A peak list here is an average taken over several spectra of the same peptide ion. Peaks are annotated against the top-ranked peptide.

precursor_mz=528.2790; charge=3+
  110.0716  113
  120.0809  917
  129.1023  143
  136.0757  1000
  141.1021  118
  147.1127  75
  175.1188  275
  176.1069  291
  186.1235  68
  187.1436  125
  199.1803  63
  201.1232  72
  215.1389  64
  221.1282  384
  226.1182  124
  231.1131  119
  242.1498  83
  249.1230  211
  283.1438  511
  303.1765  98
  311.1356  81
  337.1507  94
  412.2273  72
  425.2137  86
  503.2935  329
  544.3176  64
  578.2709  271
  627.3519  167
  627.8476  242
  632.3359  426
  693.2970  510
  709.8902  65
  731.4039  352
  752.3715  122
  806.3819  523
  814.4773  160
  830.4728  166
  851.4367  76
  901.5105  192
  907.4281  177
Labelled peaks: 175.1188 = y1 +R; 303.1765 = y2 +Q; 503.2935 = y4 +SI; 632.3359 = y5 +E; 731.4039 = y6 +V; 830.4728 = y7 +V; 901.5105 = y8 +A; 311.1356 = b2 +YF; 627.8476 = y11-H2O++; 283.1438 = a2; 201.1232 = int. SI; 242.1498 = int. IQ; 120.0809 = imm(F); 136.0757 = imm(Y)
Candidates, best first:
1. YFQGK[+58.0055]AVVESIQR | confident
Molecular formula: C71H111N19O22
Share of listed intensity explained: 53%
Bond coverage: 8 of 12
Species: Escherichia coli
Residues whose order the peaks leave open: Y1-F2, Q3-K5, S10-I11

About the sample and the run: Organism: Escherichia coli. The fragmentation method was HCD.